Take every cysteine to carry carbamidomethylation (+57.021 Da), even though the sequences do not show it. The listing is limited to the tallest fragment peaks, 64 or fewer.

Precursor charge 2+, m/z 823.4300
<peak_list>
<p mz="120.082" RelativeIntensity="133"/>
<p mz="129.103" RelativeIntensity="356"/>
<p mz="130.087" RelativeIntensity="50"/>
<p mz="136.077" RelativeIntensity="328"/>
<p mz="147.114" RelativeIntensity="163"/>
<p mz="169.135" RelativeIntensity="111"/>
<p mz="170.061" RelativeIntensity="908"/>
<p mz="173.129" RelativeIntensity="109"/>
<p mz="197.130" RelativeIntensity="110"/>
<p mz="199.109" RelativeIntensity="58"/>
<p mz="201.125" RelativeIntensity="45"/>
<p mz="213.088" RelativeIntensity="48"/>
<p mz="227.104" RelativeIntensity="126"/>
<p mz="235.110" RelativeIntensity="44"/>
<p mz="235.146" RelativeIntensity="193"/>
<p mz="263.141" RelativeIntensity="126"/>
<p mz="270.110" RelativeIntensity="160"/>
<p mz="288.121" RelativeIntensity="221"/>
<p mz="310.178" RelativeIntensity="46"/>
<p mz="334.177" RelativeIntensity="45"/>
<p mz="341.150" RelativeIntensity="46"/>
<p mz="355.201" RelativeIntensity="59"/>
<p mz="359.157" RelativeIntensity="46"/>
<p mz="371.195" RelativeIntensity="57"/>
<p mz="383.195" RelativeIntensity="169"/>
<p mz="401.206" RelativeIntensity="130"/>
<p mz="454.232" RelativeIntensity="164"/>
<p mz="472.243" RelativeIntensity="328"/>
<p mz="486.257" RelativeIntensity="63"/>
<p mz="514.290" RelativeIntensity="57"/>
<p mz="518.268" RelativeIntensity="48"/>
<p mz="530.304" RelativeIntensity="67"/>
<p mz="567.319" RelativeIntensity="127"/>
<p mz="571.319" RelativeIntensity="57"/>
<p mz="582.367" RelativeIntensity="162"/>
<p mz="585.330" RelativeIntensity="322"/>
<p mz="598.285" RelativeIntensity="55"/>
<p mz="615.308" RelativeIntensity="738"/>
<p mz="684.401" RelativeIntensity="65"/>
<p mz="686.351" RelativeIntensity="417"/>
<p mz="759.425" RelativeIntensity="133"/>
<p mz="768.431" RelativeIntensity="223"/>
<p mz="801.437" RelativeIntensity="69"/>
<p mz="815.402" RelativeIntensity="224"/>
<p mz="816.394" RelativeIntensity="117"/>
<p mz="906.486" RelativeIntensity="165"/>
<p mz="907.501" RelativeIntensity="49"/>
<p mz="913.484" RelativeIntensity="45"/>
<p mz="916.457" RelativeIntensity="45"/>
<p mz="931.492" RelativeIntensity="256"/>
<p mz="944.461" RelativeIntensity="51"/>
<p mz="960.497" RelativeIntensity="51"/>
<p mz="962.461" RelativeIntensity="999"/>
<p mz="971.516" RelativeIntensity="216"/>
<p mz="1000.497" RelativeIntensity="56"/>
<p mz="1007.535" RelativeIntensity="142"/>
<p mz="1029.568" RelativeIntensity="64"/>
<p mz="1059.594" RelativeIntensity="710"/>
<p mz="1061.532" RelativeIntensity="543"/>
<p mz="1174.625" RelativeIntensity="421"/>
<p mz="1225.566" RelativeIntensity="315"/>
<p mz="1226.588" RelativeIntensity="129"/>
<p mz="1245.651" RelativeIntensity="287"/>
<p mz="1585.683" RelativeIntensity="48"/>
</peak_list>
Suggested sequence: ADTLALVFEAPNQEK 99%
Modified residues: none; Formula: C73H116N18O25; Error: +5.8 ppm; Residues whose order the peaks leave open: A1-T3, N12-E14
Identified fragments: {"147.114": "y(1) +K", "518.268": "y(4) +NQE", "615.308": "y(5) +P", "686.351": "y(6) +A", "815.402": "y(7) +E", "962.461": "y(8) +F", "1061.532": "y(9) +V", "1174.625": "y(10) +L", "1245.651": "y(11) +A", "288.121": "b(3) +ADT", "401.206": "b(4) +L", "472.243": "b(5) +A", "585.330": "b(6) +L", "684.401": "b(7) +V", "960.497": "b(9) +FE", "129.103": "y(1)-18", "130.087": "y(1)-17", "598.285": "y(5)-17", "944.461": "y(8)-18", "270.110": "b(3)-18", "383.195": "b(4)-18", "454.232": "b(5)-18", "567.319": "b(6)-18", "120.082": "F immonium"}

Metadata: Sample source (organism): Homo sapiens. The technique used to fragment the peptides was HCD.